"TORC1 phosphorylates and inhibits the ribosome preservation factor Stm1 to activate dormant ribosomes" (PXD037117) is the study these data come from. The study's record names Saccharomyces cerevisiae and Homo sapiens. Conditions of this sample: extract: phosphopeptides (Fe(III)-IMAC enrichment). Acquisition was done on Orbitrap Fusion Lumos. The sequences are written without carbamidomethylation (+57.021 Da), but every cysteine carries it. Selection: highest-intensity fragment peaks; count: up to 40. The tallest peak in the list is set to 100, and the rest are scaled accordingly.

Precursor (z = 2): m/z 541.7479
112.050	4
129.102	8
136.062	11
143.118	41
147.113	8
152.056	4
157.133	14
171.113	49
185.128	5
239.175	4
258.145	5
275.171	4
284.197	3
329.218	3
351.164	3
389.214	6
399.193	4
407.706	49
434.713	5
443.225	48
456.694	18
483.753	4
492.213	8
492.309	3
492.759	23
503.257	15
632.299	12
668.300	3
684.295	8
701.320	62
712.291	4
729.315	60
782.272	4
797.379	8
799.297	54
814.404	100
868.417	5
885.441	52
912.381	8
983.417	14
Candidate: VAIS[+79.9663]ENNQK (very high)
Chemical formula: C41H72N13O19P
Calculated monoisotopic mass: 1081.4805 Da
Matched intensity: 83%
Residues the ladder does not order: none
Fragment annotation:
129.102 y1-H2O+
143.118 a2+
147.113 y1+
157.133 internal AI-CO
171.113 b2+
185.128 internal AI
258.145 y2-NH3+
275.171 y2+
284.197 b3+
351.164 y6-H3PO4++
389.214 y3+
407.706 y7-H3PO4++
443.225 y8-H3PO4++
456.694 y7++
492.213 y8++
492.759 precursor-H3PO4++
503.257 y4+
632.299 y5+
701.320 y6-H3PO4+
782.272 y6-NH3+
799.297 y6+
814.404 y7-H3PO4+
885.441 y8-H3PO4+
912.381 y7+
983.417 y8+